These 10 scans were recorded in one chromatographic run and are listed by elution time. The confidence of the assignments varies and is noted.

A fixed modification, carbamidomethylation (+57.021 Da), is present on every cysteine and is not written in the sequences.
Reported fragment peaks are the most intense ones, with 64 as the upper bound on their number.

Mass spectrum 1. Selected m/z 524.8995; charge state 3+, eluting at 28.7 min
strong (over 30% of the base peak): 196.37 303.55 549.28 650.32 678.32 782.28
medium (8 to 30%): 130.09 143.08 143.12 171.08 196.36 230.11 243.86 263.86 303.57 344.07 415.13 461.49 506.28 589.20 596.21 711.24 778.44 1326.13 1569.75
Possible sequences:
  RATYGELADCCEK [90%]
Molecular formula: C63H101N19O24S2 | Stretches of unproven order: R1-G5, C10-K13
Marked peaks: 130.09 is y1-NH3; 549.28 is b5; 596.21 is y4; 650.32 is a6; 678.32 is b6; 711.24 is y5; 782.28 is y6

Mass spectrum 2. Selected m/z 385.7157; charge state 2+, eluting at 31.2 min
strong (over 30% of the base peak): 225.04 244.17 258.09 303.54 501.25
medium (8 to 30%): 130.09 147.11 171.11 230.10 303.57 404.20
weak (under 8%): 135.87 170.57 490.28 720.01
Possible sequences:
  LGVPCPK [99%]
Molecular formula: C34H59N9O9S | Stretches of unproven order: L1-G2
Marked peaks: 130.09 is y1-NH3; 147.11 is y1; 171.11 is b2; 230.10 is internal-PC-CO; 244.17 is y2; 258.09 is internal-PC; 404.20 is y3; 501.25 is y4

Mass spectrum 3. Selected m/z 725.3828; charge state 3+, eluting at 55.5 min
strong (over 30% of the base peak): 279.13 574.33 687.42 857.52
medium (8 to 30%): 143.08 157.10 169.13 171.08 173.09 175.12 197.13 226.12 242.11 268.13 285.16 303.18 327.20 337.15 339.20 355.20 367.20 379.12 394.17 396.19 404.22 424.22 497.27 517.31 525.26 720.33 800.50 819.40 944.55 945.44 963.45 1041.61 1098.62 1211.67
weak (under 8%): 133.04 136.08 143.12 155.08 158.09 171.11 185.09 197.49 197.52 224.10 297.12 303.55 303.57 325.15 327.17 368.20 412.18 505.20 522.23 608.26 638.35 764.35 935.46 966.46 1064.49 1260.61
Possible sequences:
  GSP[+15.9949]GPQGPP[+15.9949]GVP[+15.9949]GPSGLIGITGAR [55%]
  GSPGP[+15.9949]QGPP[+15.9949]GVP[+15.9949]GPSGLIGITGAR [10%]
Marked peaks, assuming the first: 143.08 is internal-P[+15.9949]G-CO; 143.12 is internal-GL-CO; 155.08 is internal-GP; 157.10 is internal-GV; 158.09 is y1-NH3; 171.08 is internal-P[+15.9949]G; 171.11 is internal-GL; 175.12 is y1; 185.09 is internal-PS; 224.10 is internal-GPS-H2O; 226.12 is internal-PQ; 242.11 is internal-GPS; 268.13 is internal-P[+15.9949]GP; 297.12 is b4-H2O; 303.18 is y3; 325.15 is internal-GPP[+15.9949]G; 327.17 is internal-GVP[+15.9949]G; 355.20 is internal-PSGL; 367.20 is internal-PP[+15.9949]GV; 394.17 is b5-H2O; 396.19 is internal-P[+15.9949]GPQ; 404.22 is y4; 412.18 is b5; 517.31 is y5; 522.23 is b6-H2O; 525.26 is internal-P[+15.9949]GPSGL; 574.33 is y6; 687.42 is y7; 800.50 is y8; 857.52 is y9; 935.46 is a11; 944.55 is y10; 945.44 is b11-H2O; 963.45 is b11; 1041.61 is y11; 1098.62 is y12; 1211.67 is y13

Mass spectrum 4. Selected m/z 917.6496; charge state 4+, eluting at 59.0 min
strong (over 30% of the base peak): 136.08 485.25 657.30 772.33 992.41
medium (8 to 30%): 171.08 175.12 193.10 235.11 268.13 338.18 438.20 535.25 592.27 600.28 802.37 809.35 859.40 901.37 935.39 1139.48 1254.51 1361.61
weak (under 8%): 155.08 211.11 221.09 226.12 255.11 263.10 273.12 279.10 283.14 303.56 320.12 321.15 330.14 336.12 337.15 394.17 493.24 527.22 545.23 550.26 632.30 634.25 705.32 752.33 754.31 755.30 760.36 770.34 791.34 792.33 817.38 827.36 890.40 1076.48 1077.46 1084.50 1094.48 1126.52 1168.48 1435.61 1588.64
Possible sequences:
  GSQGSQGPAGPP[+15.9949]GP[+15.9949]PGPP[+15.9949]GPP[+15.9949]GPSGGGYDFGYDGDFYR [20%]
  GSQGSQGPAGP[+15.9949]PGPP[+15.9949]GPP[+15.9949]GPP[+15.9949]GPSGGGYDFGYDGDFYR [20%]
Marked peaks, assuming the first: 136.08 is Y immonium; 155.08 is internal-GP; 171.08 is internal-P[+15.9949]G; 175.12 is y1; 193.10 is internal-GY-CO; 211.11 is internal-PP[+15.9949]; 221.09 is internal-GY; 226.12 is internal-GPA; 235.11 is internal-DF-CO; 255.11 is b3-H2O; 263.10 is internal-DF; 268.13 is internal-GPP[+15.9949]; 273.12 is b3; 279.10 is internal-YD; 283.14 is internal-QGP; 320.12 is internal-DFG; 321.15 is y2-NH3; 330.14 is b4; 336.12 is internal-GYD; 338.18 is y2; 438.20 is internal-P[+15.9949]GP[+15.9949]PG; 485.25 is y3; 493.24 is internal-PAGPP[+15.9949]G; 527.22 is b6-H2O; 535.25 is internal-PP[+15.9949]GP[+15.9949]PG; 545.23 is b6; 600.28 is y4; 657.30 is y5; 752.33 is b9-H2O; 754.31 is y6-H2O; 755.30 is y6-NH3; 770.34 is b9; 772.33 is y6; 809.35 is b10-H2O; 827.36 is b10; 935.39 is y7; 992.41 is y8; 1076.48 is b13-H2O; 1077.46 is b13-NH3; 1094.48 is b13; 1139.48 is y9; 1254.51 is y10; 1361.61 is b16; 1588.64 is y14

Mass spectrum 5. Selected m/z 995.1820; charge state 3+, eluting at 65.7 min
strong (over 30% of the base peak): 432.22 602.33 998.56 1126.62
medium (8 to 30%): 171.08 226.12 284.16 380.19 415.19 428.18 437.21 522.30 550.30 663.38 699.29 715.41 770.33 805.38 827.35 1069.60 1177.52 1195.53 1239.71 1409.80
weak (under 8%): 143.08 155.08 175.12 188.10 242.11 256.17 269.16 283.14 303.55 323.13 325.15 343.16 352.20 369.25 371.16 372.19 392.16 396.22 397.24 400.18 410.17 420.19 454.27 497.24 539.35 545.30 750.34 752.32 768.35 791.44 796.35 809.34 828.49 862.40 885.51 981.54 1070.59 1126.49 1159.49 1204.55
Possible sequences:
  GPSGEP[+15.9949]GTAGPP[+15.9949]GTPGPQGLLGAP[+15.9949]GILGLP[+15.9949]GSR [65%]
Marked peaks: 143.08 is internal-P[+15.9949]G-CO; 155.08 is b2; 171.08 is internal-P[+15.9949]G; 175.12 is y1; 226.12 is internal-PQ; 242.11 is b3; 283.14 is internal-GPQ; 284.16 is internal-P[+15.9949]GI; 325.15 is internal-GPP[+15.9949]G; 343.16 is internal-P[+15.9949]GTA; 371.16 is internal-PSGE; 380.19 is internal-PGPQ; 396.22 is internal-PQGL; 397.24 is internal-P[+15.9949]GIL; 400.18 is a5; 410.17 is b5-H2O; 415.19 is y4-NH3; 428.18 is b5; 432.22 is y4; 437.21 is internal-PGPQG; 454.27 is internal-P[+15.9949]GILG; 497.24 is internal-P[+15.9949]GTAGP; 545.30 is y5; 550.30 is internal-PGPQGL; 602.33 is y6; 699.29 is b8; 715.41 is y7; 752.32 is b9-H2O; 770.33 is b9; 809.34 is b10-H2O; 827.35 is b10; 828.49 is y8; 885.51 is y9; 981.54 is y10-NH3; 998.56 is y10; 1069.60 is y11; 1126.62 is y12; 1177.52 is b14-H2O; 1195.53 is b14; 1239.71 is y13; 1409.80 is y15

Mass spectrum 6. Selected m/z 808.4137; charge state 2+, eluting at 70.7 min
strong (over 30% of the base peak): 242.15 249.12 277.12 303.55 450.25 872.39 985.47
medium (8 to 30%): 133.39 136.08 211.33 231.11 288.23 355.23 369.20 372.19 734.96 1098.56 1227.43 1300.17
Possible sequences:
  EFLQLIGYSN[+0.9840]FQR [85%]
Molecular formula: C75H110N18O22 | Stretches of unproven order: E1-F2, L3-Q4, G7-N10, F11-R13
Marked peaks: 136.08 is Y immonium; 242.15 is internal-LQ; 249.12 is a2; 277.12 is b2; 355.23 is internal-LQL; 372.19 is b3-H2O; 450.25 is y3; 872.39 is y7; 985.47 is y8; 1098.56 is y9

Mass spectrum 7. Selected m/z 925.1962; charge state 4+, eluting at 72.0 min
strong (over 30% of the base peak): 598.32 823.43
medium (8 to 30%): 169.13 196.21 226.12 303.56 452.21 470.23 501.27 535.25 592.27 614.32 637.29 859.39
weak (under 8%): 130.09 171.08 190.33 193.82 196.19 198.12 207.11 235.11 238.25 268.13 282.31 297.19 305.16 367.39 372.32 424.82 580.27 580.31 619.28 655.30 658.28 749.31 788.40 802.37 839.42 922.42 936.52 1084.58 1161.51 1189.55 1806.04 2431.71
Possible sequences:
  TGDAGPVGPP[+15.9949]GP[+15.9949]PGP[+15.9949]P[+15.9949]GPPGPPSGGFDFSFLPQPPQEK [10%]
  TGDAGPVGP[+15.9949]PGPP[+15.9949]GP[+15.9949]P[+15.9949]GPPGPPSGGFDFSFLPQPPQEK [10%]
  TGDAGPVGP[+15.9949]PGP[+15.9949]PGPP[+15.9949]GPP[+15.9949]GPPSGGFDFSFLPQPPQEK [10%]
Marked peaks, assuming the first: 130.09 is y1-NH3; 171.08 is internal-P[+15.9949]G; 198.12 is internal-PQ-CO; 207.11 is internal-FS-CO; 226.12 is internal-PQ; 235.11 is internal-FS; 268.13 is internal-GPP[+15.9949]; 452.21 is internal-PPQE; 501.27 is y4; 535.25 is internal-PP[+15.9949]GP[+15.9949]PG; 580.27 is b7-H2O; 580.31 is y5-H2O; 598.32 is y5; 637.29 is b8-H2O; 655.30 is b8; 823.43 is y7; 922.42 is b11; 936.52 is y8; 1189.55 is b14

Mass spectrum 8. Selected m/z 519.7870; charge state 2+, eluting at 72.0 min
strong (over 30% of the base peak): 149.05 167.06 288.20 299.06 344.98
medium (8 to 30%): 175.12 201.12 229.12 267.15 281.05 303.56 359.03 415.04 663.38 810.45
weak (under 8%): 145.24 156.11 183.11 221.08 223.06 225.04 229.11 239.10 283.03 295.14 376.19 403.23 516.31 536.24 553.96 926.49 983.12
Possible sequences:
  LDFFIDLR [99%]
Molecular formula: C50H75N11O13 | Stretches of unproven order: L1-D2
Marked peaks: 175.12 is y1; 201.12 is a2; 229.12 is b2; 288.20 is y2; 376.19 is b3; 403.23 is y3; 516.31 is y4; 663.38 is y5; 810.45 is y6

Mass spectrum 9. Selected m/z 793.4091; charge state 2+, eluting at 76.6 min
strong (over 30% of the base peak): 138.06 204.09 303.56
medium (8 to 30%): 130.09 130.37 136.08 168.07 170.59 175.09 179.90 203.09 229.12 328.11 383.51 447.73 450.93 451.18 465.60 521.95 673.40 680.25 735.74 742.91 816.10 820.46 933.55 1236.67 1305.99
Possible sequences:
  MAFSTDLFSLVAQR [90%]
Molecular formula: C71H112N18O21S | Stretches of unproven order: M1-A2, S4-D6, S9-R14
Marked peaks: 175.09 is a2; 203.09 is b2; 673.40 is y6; 820.46 is y7; 933.55 is y8; 1236.67 is y11

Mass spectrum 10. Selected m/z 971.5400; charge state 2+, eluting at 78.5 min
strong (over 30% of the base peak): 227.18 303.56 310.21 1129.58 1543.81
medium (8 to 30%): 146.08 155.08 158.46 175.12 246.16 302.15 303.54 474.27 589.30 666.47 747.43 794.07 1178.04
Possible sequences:
  ILTAPGFLGEIQLDVEAR [90%]
Molecular formula: C88H144N22O27 | Stretches of unproven order: T3-A4, P5-L8, G9-L13, V15-E16
Marked peaks: 155.08 is internal-PG; 175.12 is y1; 227.18 is b2; 246.16 is y2; 302.15 is internal-PGF; 310.21 is b3-H2O; 474.27 is y4; 589.30 is y5; 1129.58 is y10; 1543.81 is y14

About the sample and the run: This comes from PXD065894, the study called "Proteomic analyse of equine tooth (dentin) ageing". Source organism: Equus caballus. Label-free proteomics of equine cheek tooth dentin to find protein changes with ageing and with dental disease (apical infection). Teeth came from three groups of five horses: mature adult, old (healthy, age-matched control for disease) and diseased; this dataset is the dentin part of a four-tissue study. Conditions of this sample: material: dentin. The peptides result from digestion with trypsin. The instrument used was Q Exactive HF.